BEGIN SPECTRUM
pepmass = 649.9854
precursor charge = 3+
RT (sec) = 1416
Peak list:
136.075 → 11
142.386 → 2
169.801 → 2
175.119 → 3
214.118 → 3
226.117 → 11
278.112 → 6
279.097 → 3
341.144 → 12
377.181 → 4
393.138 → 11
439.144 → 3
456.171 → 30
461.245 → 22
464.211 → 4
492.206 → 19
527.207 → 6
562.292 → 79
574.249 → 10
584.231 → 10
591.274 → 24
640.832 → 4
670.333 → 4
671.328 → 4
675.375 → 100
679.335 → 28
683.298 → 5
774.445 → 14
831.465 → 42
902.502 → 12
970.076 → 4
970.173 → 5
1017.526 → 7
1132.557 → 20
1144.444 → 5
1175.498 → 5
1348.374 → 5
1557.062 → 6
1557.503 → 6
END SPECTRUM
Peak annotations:
m/z 175.119: y1
m/z 461.245: y4
m/z 562.292: y5
m/z 675.375: y6
m/z 774.445: y7
m/z 831.465: y8
m/z 902.502: y9
m/z 1017.526: y10
m/z 1132.557: y11
m/z 679.335: y13++
m/z 492.206: b4
m/z 591.274: b5
m/z 670.333: y13-H2O++
m/z 574.249: b5-NH3
m/z 464.211: a4
m/z 214.118: int. NV
m/z 226.117: int. PQ
m/z 278.112: int. YN
m/z 279.097: int. DY
m/z 341.144: int. PQD
m/z 377.181: int. YNV
m/z 393.138: int. DYN
m/z 456.171: int. PQDD
m/z 527.207: int. PQDDA
m/z 584.231: int. PQDDAG
m/z 136.075: imm. Y
Proposed peptide: VDYNVPQDDAGVITNTAR
Certainty: 99%
Other candidates: -
Modifications: none
Calculated mass: 1946.9334 Da
Precursor mass error: +0.5 ppm
Cleavages seen: 11 of 17
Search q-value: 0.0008
Species: Spironucleus salmonicida
Order taken from the database: V1-N4, P6-Q7, N15-A17

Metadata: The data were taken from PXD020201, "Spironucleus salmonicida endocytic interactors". The sample originates from Spironucleus salmonicida. Experimental condition: extract: native anti-HA co-immunoprecipitation eluate. The proteins were cleaved with trypsin. Spectra from Orbitrap Fusion Lumos.